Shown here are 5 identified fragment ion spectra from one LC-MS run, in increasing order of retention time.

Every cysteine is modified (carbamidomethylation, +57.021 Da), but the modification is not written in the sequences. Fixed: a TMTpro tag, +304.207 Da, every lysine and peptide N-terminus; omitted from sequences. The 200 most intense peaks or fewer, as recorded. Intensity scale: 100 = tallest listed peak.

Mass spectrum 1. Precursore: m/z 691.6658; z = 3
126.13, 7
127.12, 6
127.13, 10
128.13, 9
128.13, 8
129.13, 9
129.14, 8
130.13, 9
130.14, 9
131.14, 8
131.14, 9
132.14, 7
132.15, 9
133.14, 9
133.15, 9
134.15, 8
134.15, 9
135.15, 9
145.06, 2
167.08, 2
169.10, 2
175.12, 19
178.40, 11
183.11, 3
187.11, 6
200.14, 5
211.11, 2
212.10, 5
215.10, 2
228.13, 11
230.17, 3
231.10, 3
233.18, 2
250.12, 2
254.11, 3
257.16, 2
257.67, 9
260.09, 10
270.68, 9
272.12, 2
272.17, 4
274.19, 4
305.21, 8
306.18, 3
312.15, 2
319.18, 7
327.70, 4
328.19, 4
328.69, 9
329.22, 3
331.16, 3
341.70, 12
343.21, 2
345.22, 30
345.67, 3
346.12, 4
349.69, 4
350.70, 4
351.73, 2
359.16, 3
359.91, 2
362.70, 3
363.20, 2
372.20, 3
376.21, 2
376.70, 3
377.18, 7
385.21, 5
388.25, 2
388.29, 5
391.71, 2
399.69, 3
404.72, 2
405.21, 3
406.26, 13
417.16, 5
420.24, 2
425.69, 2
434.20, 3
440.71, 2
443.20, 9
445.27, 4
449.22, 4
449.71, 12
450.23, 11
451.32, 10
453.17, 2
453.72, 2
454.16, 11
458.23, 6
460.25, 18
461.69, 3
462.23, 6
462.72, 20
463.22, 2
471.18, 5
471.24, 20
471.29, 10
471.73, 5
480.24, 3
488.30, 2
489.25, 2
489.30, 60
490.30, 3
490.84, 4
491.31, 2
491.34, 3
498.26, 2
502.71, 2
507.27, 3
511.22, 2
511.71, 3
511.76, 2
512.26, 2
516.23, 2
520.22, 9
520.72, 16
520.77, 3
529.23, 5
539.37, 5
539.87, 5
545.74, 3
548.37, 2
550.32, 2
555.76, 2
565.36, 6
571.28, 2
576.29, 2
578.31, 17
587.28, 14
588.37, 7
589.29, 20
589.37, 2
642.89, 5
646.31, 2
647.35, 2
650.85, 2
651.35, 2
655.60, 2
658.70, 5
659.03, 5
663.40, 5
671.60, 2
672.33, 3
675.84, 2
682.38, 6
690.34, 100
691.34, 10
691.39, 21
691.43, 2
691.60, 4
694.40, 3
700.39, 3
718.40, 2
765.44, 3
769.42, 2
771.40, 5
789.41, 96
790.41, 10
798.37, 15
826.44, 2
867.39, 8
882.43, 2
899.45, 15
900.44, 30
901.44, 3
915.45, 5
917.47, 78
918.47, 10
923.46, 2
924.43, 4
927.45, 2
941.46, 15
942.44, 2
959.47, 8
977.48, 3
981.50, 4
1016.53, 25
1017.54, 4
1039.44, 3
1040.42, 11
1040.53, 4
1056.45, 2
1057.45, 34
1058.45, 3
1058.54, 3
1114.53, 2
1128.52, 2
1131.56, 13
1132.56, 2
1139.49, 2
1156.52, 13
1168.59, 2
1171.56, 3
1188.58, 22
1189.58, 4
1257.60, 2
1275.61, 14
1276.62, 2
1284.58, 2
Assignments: 175.12 -> y1, 274.19 -> y2, 345.22 -> y3, 460.25 -> y4, 589.29 -> y5, 345.67 -> y6²⁺, 789.41 -> y7, 917.47 -> y8, 1016.53 -> y9, 1131.56 -> y10, 1188.58 -> y11, 1275.61 -> y12, 406.26 -> b1, 587.28 -> b2, 798.37 -> b4, 1057.45 -> b7, 1156.52 -> b8, 1284.58 -> b9, 257.16 -> y2-NH3, 571.28 -> y5-H2O, 672.33 -> y6-H2O, 771.40 -> y7-H2O, 899.45 -> y8-H2O, 900.44 -> y8-NH3, 450.23 -> y8-H2O²⁺, 1114.53 -> y10-NH3, 1171.56 -> y11-NH3, 1257.60 -> y12-H2O, 489.30 -> b2-H3PO4, 700.39 -> b4-H3PO4, 867.39 -> b5-H2O, 959.47 -> b7-H3PO4, 1039.44 -> b7-H2O, 1040.42 -> b7-NH3, 1058.54 -> b8-H3PO4, 1139.49 -> b8-NH3, 1128.52 -> a8, 145.06 -> SG internal, 187.11 -> DV-CO internal, 200.14 -> VQ-CO internal, 212.10 -> PN internal, 215.10 -> DV internal, 228.13 -> VQ internal, 231.10 -> TE internal, 260.09 -> SGD internal, 272.12 -> GDV internal, 346.12 -> TED internal, 359.16 -> SGDV internal, 417.16 -> TEDA internal, 471.18 -> PNSGD internal, 305.21 -> intact tag, 126.13 -> reporter ion, 127.12 -> reporter ion, 127.13 -> reporter ion, 128.13 -> reporter ion, 128.13 -> reporter ion, 129.13 -> reporter ion, 129.14 -> reporter ion, 130.13 -> reporter ion, 130.14 -> reporter ion, 131.14 -> reporter ion, 131.14 -> reporter ion, 132.14 -> reporter ion, 132.15 -> reporter ion, 133.14 -> reporter ion, 133.15 -> reporter ion, 134.15 -> reporter ion, 134.15 -> reporter ion, 135.15 -> reporter ion, 490.30 -> b2-H3PO4 13C, 790.41 -> y7 13C, 901.44 -> y8-NH3 13C, 918.47 -> y8 13C, 1017.54 -> y9 13C, 1058.45 -> b7 13C, 1132.56 -> y10 13C, 1189.58 -> y11 13C, 1276.62 -> y12 13C
Best hit: TT(ph)PNSGDVQVTEDAVR, high, 98%
Protein match: General transcription factor IIF subunit 1 (GTF2F1, P35269)
Stretches of unproven order: P3-N4

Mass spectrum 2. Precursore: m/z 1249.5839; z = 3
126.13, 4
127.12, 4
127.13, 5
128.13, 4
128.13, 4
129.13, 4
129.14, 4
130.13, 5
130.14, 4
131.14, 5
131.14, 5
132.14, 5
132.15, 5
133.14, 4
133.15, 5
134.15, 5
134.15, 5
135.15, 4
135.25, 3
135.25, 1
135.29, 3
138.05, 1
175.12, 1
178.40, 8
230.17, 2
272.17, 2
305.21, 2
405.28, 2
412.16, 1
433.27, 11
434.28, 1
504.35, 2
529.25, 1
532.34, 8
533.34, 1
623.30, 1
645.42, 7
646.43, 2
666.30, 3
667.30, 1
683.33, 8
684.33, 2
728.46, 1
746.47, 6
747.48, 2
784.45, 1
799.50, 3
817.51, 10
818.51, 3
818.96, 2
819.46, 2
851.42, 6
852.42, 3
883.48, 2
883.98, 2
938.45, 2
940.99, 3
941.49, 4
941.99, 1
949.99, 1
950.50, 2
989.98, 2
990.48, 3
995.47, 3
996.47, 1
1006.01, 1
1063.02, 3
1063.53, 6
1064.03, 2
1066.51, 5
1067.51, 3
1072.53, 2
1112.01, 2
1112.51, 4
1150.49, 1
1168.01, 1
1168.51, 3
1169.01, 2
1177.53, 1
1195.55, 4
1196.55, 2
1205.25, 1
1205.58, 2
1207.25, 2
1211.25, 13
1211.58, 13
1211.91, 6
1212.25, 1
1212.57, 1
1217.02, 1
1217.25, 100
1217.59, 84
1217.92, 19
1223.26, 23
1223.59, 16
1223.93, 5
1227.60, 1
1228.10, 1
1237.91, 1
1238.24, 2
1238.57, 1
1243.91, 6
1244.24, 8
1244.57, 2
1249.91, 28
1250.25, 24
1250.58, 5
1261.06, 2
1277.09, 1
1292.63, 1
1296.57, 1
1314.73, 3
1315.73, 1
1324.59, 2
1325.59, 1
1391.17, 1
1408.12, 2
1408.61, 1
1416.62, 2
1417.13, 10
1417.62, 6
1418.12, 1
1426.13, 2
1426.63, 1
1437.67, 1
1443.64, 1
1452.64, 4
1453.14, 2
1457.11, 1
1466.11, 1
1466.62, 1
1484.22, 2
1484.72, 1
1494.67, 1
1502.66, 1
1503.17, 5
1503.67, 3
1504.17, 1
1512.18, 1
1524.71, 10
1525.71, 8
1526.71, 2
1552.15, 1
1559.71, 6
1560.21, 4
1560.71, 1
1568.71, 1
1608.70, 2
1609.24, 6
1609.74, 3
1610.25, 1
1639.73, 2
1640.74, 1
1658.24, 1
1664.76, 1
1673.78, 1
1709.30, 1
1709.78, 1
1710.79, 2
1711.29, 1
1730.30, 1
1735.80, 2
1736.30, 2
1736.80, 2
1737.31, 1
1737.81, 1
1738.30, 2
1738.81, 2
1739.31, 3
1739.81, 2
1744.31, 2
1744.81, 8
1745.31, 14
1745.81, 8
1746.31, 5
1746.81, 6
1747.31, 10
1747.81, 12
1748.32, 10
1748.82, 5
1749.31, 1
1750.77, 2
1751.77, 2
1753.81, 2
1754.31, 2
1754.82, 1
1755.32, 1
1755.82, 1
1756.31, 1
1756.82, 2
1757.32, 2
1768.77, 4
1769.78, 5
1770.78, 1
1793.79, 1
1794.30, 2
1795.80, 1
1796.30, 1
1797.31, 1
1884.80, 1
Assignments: 175.12 -> y1, 272.17 -> y2, 529.25 -> y4, 683.33 -> y6, 851.42 -> y8, 938.45 -> y9, 995.47 -> y10, 1066.51 -> y11, 1195.55 -> y12, 1324.59 -> y13, 1437.67 -> y14, 1524.71 -> y15, 1639.73 -> y16, 1768.77 -> y17, 433.27 -> b1, 532.34 -> b2, 645.42 -> b3, 746.47 -> b4, 817.51 -> b5, 1314.73 -> b11, 784.45 -> b13²⁺, 989.98 -> b16²⁺, 1112.01 -> b18²⁺, 666.30 -> y6-NH3, 1177.53 -> y12-H2O, 1750.77 -> y17-H2O, 1168.01 -> y22-H3PO4²⁺, 1416.62 -> y28-H3PO4²⁺, 1457.11 -> y28-NH3²⁺, 1502.66 -> y30-H3PO4²⁺, 728.46 -> b4-H2O, 799.50 -> b5-H2O, 818.96 -> b14-H3PO4²⁺, 883.48 -> b15-H3PO4²⁺, 940.99 -> b16-H3PO4²⁺, 1063.02 -> b18-H3PO4²⁺, 1227.60 -> b21-H3PO4²⁺, 405.28 -> a1, 504.35 -> a2, 1243.91 -> prec-NH3³⁺, 412.16 -> PGPC internal, 305.21 -> intact tag, 126.13 -> reporter ion, 127.12 -> reporter ion, 127.13 -> reporter ion, 128.13 -> reporter ion, 128.13 -> reporter ion, 129.13 -> reporter ion, 129.14 -> reporter ion, 130.13 -> reporter ion, 130.14 -> reporter ion, 131.14 -> reporter ion, 131.14 -> reporter ion, 132.14 -> reporter ion, 132.15 -> reporter ion, 133.14 -> reporter ion, 133.15 -> reporter ion, 134.15 -> reporter ion, 134.15 -> reporter ion, 135.15 -> reporter ion, 434.28 -> b1 13C, 533.34 -> b2 13C, 646.43 -> b3 13C, 667.30 -> y6-NH3 13C, 684.33 -> y6 13C, 747.48 -> b4 13C, 818.51 -> b5 13C, 819.46 -> b14-H3PO4²⁺ 13C, 852.42 -> y8 13C, 883.98 -> b15-H3PO4²⁺ 13C, 941.49 -> b16-H3PO4²⁺ 13C, 941.99 -> b16-H3PO4²⁺ 13C2, 990.48 -> b16²⁺ 13C, 996.47 -> y10 13C, 1063.53 -> b18-H3PO4²⁺ 13C, 1064.03 -> b18-H3PO4²⁺ 13C2, 1067.51 -> y11 13C, 1112.51 -> b18²⁺ 13C, 1168.51 -> y22-H3PO4²⁺ 13C, 1169.01 -> y22-H3PO4²⁺ 13C2, 1196.55 -> y12 13C, 1228.10 -> b21-H3PO4²⁺ 13C, 1244.24 -> prec-NH3³⁺ 13C, 1244.57 -> prec-NH3³⁺ 13C2, 1315.73 -> b11 13C, 1325.59 -> y13 13C, 1525.71 -> y15 13C, 1526.71 -> y15 13C2, 1640.74 -> y16 13C, 1751.77 -> y17-H2O 13C, 1769.78 -> y17 13C, 1770.78 -> y17 13C2
Best hit: QVLTAPGSAGQPRS(ph)EDEDSLEEAGSPAPGPCPR, high, 98%
Protein match: Kelch domain-containing protein 4 (KLHDC4, Q8TBB5)
Stretches of unproven order: P6-Q11, P12-R13, S14-D16, P26-A27, P28-G29, P30-C31

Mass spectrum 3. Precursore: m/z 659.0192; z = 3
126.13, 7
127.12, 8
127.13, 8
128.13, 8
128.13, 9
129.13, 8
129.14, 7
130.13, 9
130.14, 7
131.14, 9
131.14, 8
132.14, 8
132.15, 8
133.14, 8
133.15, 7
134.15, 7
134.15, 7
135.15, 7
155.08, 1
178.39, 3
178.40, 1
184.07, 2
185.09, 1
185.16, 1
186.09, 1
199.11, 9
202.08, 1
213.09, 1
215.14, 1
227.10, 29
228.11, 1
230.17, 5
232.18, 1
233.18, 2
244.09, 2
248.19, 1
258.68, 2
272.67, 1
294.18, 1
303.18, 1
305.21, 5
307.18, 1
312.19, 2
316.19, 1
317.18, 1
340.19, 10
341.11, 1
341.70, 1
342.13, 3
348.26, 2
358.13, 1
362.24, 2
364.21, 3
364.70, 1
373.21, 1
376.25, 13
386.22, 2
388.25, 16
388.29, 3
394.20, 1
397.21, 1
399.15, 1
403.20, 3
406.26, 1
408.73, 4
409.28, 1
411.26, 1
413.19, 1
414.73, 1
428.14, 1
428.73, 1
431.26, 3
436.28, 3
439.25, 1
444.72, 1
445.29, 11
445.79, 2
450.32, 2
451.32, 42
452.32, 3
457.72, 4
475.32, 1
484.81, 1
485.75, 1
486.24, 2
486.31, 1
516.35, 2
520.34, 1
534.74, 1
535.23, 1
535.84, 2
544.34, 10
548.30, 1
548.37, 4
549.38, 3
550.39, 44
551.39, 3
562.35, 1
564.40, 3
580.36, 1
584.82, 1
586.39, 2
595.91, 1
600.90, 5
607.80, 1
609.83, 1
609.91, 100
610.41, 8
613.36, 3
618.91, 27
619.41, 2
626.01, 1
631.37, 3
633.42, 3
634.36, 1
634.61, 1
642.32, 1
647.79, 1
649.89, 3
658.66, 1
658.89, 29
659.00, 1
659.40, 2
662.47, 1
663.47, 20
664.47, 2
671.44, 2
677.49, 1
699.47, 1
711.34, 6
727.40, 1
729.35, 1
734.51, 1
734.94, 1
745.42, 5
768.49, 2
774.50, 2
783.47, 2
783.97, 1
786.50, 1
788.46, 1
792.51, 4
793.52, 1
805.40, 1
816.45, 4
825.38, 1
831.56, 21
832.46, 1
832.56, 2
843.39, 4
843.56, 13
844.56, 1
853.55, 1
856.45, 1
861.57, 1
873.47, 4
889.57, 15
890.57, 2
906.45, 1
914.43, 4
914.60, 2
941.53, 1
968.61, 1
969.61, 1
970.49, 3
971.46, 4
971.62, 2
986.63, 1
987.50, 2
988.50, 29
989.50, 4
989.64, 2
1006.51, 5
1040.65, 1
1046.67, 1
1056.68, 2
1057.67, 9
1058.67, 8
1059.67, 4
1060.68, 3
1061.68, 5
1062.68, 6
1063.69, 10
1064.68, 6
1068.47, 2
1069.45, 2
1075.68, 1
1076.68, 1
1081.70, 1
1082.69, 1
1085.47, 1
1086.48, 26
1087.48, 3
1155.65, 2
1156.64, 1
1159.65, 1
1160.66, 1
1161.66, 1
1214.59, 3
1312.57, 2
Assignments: 451.32 -> y1, 550.39 -> y2, 663.47 -> y3, 792.51 -> y4, 889.57 -> y5, 445.29 -> y5²⁺, 362.24 -> b1, 642.32 -> b3, 729.35 -> b4, 843.39 -> b5, 914.43 -> b6, 1086.48 -> b8, 1312.57 -> b10, 774.50 -> y4-H2O, 388.25 -> y4-NH3²⁺, 436.28 -> y5-H2O²⁺, 431.26 -> b2-H3PO4, 544.34 -> b3-H3PO4, 631.37 -> b4-H3PO4, 711.34 -> b4-H2O, 745.42 -> b5-H3PO4, 825.38 -> b5-H2O, 816.45 -> b6-H3PO4, 873.47 -> b7-H3PO4, 988.50 -> b8-H3PO4, 1068.47 -> b8-H2O, 1069.45 -> b8-NH3, 1214.59 -> b10-H3PO4, 184.07 -> SN-H2O internal, 185.09 -> DP-CO internal, 186.09 -> NA internal, 199.11 -> PE-CO internal, 202.08 -> SN internal, 213.09 -> DP internal, 227.10 -> PE internal, 244.09 -> AGD internal, 340.19 -> PEI internal, 342.13 -> DPE internal, 358.13 -> NAGD internal, 399.15 -> GDPE internal, 439.25 -> PEIV internal, 305.21 -> intact tag, 126.13 -> reporter ion, 127.12 -> reporter ion, 127.13 -> reporter ion, 128.13 -> reporter ion, 128.13 -> reporter ion, 129.13 -> reporter ion, 129.14 -> reporter ion, 130.13 -> reporter ion, 130.14 -> reporter ion, 131.14 -> reporter ion, 131.14 -> reporter ion, 132.14 -> reporter ion, 132.15 -> reporter ion, 133.14 -> reporter ion, 133.15 -> reporter ion, 134.15 -> reporter ion, 134.15 -> reporter ion, 135.15 -> reporter ion, 228.11 -> PE internal 13C, 445.79 -> y5²⁺ 13C, 452.32 -> y1 13C, 551.39 -> y2 13C, 664.47 -> y3 13C, 793.52 -> y4 13C, 890.57 -> y5 13C, 989.50 -> b8-H3PO4 13C, 1087.48 -> b8 13C
Best hit: GS(ph)LSNAGDPEIVK, high, 99%
Protein match: Nardilysin (NRDC, O43847)
Stretches of unproven order: S2-L3, G7-D8

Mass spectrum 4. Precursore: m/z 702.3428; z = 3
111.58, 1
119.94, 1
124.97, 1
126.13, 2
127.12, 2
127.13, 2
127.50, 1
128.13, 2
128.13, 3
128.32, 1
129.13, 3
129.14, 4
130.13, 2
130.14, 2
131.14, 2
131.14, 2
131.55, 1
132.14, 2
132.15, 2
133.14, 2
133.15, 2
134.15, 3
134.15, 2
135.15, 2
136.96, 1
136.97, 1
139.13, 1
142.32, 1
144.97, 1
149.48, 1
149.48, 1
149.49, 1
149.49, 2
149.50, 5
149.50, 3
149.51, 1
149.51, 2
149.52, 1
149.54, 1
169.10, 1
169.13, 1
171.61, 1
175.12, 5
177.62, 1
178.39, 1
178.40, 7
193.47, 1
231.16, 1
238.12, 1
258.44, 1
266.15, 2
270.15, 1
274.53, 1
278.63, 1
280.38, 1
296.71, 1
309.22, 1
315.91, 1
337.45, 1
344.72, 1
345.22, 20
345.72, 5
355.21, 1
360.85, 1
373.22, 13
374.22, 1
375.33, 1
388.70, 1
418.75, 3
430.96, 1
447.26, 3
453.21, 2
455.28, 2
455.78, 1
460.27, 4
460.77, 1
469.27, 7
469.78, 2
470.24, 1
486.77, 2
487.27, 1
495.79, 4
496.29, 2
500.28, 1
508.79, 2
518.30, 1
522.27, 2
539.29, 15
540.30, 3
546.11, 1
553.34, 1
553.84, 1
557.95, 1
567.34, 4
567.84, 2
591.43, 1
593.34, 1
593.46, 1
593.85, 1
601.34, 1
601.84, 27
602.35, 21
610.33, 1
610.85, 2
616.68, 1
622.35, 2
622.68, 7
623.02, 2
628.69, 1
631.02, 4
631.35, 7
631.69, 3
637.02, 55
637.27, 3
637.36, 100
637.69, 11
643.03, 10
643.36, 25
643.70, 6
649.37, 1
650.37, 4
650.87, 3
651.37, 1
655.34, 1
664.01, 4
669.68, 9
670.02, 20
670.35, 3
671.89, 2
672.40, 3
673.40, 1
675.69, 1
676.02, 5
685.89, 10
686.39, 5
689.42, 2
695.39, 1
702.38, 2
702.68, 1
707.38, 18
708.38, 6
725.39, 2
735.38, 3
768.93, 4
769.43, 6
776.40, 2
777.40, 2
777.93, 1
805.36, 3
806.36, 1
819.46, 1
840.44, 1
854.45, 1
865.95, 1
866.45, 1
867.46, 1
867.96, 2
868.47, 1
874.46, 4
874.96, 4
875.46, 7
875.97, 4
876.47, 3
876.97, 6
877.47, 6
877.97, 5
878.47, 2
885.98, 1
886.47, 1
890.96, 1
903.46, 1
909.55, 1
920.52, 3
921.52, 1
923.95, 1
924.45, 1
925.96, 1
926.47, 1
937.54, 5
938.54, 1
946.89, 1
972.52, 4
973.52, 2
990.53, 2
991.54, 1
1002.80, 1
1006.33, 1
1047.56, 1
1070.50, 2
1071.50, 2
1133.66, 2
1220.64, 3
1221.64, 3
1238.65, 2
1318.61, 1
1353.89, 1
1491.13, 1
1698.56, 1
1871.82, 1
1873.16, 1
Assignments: 175.12 -> y1, 373.22 -> y3, 637.27 -> y5, 805.36 -> y7, 231.16 -> b1²⁺, 689.42 -> b3, 345.22 -> b3²⁺, 418.75 -> b4²⁺, 937.54 -> b5, 469.27 -> b5²⁺, 1133.66 -> b7, 567.34 -> b7²⁺, 355.21 -> y3-H2O, 539.29 -> y5-H3PO4, 270.15 -> y5-H3PO4²⁺, 610.33 -> y6-H3PO4, 707.38 -> y7-H3PO4, 1070.50 -> y10-H3PO4, 1318.61 -> y12-H3PO4, 672.40 -> b3-NH3, 819.46 -> b4-NH3, 920.52 -> b5-NH3, 460.27 -> b5-H2O²⁺, 508.79 -> b6-H2O²⁺, 601.84 -> b8-H3PO4²⁺, 650.37 -> b9-H3PO4²⁺, 685.89 -> b10-H3PO4²⁺, 909.55 -> a5, 669.68 -> prec-H3PO4³⁺, 266.15 -> PAP internal, 126.13 -> reporter ion, 127.12 -> reporter ion, 127.13 -> reporter ion, 128.13 -> reporter ion, 128.13 -> reporter ion, 129.13 -> reporter ion, 129.14 -> reporter ion, 130.13 -> reporter ion, 130.14 -> reporter ion, 131.14 -> reporter ion, 131.14 -> reporter ion, 132.14 -> reporter ion, 132.15 -> reporter ion, 133.14 -> reporter ion, 133.15 -> reporter ion, 134.15 -> reporter ion, 134.15 -> reporter ion, 135.15 -> reporter ion, 345.72 -> b3²⁺ 13C, 374.22 -> y3 13C, 460.77 -> b5-H2O²⁺ 13C, 469.78 -> b5²⁺ 13C, 540.30 -> y5-H3PO4 13C, 567.84 -> b7²⁺ 13C, 602.35 -> b8-H3PO4²⁺ 13C, 650.87 -> b9-H3PO4²⁺ 13C, 651.37 -> b9-H3PO4²⁺ 13C2, 670.02 -> prec-H3PO4³⁺ 13C, 670.35 -> prec-H3PO4³⁺ 13C2, 673.40 -> b3-NH3 13C, 686.39 -> b10-H3PO4²⁺ 13C, 708.38 -> y7-H3PO4 13C, 806.36 -> y7 13C, 921.52 -> b5-NH3 13C, 938.54 -> b5 13C, 1071.50 -> y10-H3PO4 13C
Best hit: RIDFTPVS(ph)PAPS(ph)PTR, high, 98%
Protein match: PABIR family member 2 (PABIR2, Q7Z309)
Stretches of unproven order: I2-D3, P6-V7, P9-A10, P11-S12, P13-T14

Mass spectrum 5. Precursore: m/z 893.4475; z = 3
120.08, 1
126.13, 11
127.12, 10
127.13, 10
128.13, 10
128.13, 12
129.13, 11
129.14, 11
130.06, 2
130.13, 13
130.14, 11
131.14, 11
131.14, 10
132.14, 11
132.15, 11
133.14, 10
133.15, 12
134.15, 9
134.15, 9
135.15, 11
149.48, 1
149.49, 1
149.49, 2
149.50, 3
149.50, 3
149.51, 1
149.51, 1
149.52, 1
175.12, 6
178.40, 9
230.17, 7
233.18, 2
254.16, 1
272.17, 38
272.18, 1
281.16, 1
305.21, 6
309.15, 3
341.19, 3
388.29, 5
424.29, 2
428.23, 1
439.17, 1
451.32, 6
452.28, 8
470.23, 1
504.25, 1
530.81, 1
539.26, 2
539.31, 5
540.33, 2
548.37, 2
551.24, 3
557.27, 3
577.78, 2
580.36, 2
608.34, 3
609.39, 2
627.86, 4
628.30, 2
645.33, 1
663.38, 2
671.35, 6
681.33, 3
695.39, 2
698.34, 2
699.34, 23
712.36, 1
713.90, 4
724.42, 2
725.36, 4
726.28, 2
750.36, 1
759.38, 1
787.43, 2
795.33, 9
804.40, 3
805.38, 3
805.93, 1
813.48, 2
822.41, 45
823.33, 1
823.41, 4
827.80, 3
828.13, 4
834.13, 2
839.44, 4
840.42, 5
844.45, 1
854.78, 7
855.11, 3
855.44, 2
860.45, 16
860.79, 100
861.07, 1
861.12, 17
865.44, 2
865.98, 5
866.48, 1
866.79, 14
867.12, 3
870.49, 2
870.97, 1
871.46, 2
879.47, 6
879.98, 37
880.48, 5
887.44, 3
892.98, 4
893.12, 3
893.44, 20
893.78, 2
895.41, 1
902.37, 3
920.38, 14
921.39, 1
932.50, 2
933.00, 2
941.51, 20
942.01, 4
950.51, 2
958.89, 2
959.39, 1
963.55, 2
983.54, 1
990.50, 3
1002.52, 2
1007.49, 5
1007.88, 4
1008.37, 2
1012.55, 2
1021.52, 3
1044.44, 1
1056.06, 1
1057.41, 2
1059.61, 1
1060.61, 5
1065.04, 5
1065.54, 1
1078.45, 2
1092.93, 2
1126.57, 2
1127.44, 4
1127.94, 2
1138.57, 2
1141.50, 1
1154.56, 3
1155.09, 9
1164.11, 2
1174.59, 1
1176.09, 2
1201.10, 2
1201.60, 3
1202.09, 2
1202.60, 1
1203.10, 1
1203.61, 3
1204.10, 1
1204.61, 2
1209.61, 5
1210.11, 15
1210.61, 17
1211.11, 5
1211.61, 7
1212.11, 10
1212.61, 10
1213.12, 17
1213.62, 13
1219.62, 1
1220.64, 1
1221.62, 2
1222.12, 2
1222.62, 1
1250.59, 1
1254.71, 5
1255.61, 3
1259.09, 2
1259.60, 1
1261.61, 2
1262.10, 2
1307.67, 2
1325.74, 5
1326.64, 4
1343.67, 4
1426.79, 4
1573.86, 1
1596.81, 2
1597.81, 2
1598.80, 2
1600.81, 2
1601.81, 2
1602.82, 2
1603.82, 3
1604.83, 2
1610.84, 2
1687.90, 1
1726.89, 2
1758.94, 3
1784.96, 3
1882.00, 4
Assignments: 175.12 -> y1, 272.17 -> y2, 439.17 -> y3, 726.28 -> y6, 823.33 -> y7, 920.38 -> y8, 712.36 -> y10²⁺, 990.50 -> y15²⁺, 452.28 -> b1, 539.31 -> b2, 699.34 -> b3, 1007.49 -> b6, 1154.56 -> b7, 1255.61 -> b8, 1326.64 -> b9, 1758.94 -> b10, 879.98 -> b10²⁺, 1012.55 -> b13²⁺, 1056.06 -> b14²⁺, 254.16 -> y2-H2O, 341.19 -> y3-H3PO4, 470.23 -> y4-H3PO4, 557.27 -> y5-H3PO4, 628.30 -> y6-H3PO4, 725.36 -> y7-H3PO4, 822.41 -> y8-H3PO4, 902.37 -> y8-H2O, 1254.71 -> y9-H3PO4, 627.86 -> y9-H3PO4²⁺, 1325.74 -> y10-H3PO4, 663.38 -> y10-H3PO4²⁺, 1426.79 -> y11-H3PO4, 713.90 -> y11-H3PO4²⁺, 1573.86 -> y12-H3PO4, 787.43 -> y12-H3PO4²⁺, 1687.90 -> y13-H3PO4, 844.45 -> y13-H3PO4²⁺, 1784.96 -> y14-H3PO4, 1882.00 -> y15-H3PO4, 941.51 -> y15-H3PO4²⁺, 1021.52 -> y16-H3PO4²⁺, 1065.04 -> y17-H3PO4²⁺, 681.33 -> b3-H2O, 870.97 -> b10-H2O²⁺, 871.46 -> b10-NH3²⁺, 1155.09 -> b16-H3PO4²⁺, 1203.61 -> b17-H3PO4²⁺, 424.29 -> a1, 671.35 -> a3, 1126.57 -> a7, 860.79 -> prec-H3PO4³⁺, 887.44 -> prec-H2O³⁺, 309.15 -> PPN internal, 963.55 -> PNFTAK internal, 120.08 -> Imm-F, 305.21 -> intact tag, 126.13 -> reporter ion, 127.12 -> reporter ion, 127.13 -> reporter ion, 128.13 -> reporter ion, 128.13 -> reporter ion, 129.13 -> reporter ion, 129.14 -> reporter ion, 130.13 -> reporter ion, 130.14 -> reporter ion, 131.14 -> reporter ion, 131.14 -> reporter ion, 132.14 -> reporter ion, 132.15 -> reporter ion, 133.14 -> reporter ion, 133.15 -> reporter ion, 134.15 -> reporter ion, 134.15 -> reporter ion, 135.15 -> reporter ion, 823.41 -> y8-H3PO4 13C, 861.12 -> prec-H3PO4³⁺ 13C, 880.48 -> b10²⁺ 13C, 921.39 -> y8 13C, 942.01 -> y15-H3PO4²⁺ 13C, 1065.54 -> y17-H3PO4²⁺ 13C, 1204.10 -> b17-H3PO4²⁺ 13C, 1204.61 -> b17-H3PO4²⁺ 13C2
Best hit: FSCPPNFTAKPPASES(ph)PR, high, 98%
Protein match: DNA-directed RNA polymerase I subunit RPA34 (POLR1G, O15446)
Stretches of unproven order: P4-N6

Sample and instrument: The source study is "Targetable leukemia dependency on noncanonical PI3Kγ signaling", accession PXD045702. The sample was sourced from Homo sapiens. Sample details: extract: phosphopeptide enrichment (Fe-NTA). Protein digestion was performed with trypsin. Instrument used: Orbitrap Fusion Lumos. Fragmentation used: HCD.